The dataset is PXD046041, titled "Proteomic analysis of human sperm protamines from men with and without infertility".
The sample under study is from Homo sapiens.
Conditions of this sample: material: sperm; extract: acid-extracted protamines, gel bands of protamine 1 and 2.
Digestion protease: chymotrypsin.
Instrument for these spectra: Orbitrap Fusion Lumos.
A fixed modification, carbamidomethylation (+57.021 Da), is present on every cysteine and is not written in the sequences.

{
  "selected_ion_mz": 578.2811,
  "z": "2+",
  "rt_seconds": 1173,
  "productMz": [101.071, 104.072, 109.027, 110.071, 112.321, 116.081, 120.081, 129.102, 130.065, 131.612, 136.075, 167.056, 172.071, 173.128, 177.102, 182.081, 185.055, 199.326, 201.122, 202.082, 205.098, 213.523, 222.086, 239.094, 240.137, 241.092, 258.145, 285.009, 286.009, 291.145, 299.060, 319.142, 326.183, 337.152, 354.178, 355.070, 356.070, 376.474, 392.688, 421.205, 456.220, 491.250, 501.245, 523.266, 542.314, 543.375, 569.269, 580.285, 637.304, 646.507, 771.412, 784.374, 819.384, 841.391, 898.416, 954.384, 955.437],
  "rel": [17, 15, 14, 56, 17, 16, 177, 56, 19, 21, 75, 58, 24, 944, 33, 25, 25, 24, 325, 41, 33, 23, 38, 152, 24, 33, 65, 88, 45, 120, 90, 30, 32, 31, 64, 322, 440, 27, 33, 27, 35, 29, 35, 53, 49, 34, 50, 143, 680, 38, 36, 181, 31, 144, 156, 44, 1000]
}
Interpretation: SLGGGFGGGSRGF
Confidence: 99%
Elemental formula: C50H74N16O16 | Explained intensity: 66% | Bond coverage: 7 of 12 | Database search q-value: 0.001 | Protein's organism: Homo sapiens | Measured neutral mass: 1154.548 Da | Order taken from the database: S1-L2, G9-F13
Peak annotations:
m/z 120.081: immonium F
m/z 172.071: GGG internal
m/z 173.128: a2
m/z 201.122: b2
m/z 202.082: GGS internal
m/z 205.098: y2-H2O
m/z 240.137: b3-H2O
m/z 258.145: b3
m/z 319.142: GGGF internal
m/z 354.178: b5-H2O
m/z 392.688: y8^2
m/z 421.205: y9^2
m/z 501.245: b6-H2O
m/z 523.266: y5
m/z 569.269: prec-H2O^2
m/z 580.285: y6
m/z 637.304: y7
m/z 784.374: y8
m/z 841.391: y9
m/z 898.416: y10
m/z 955.437: y11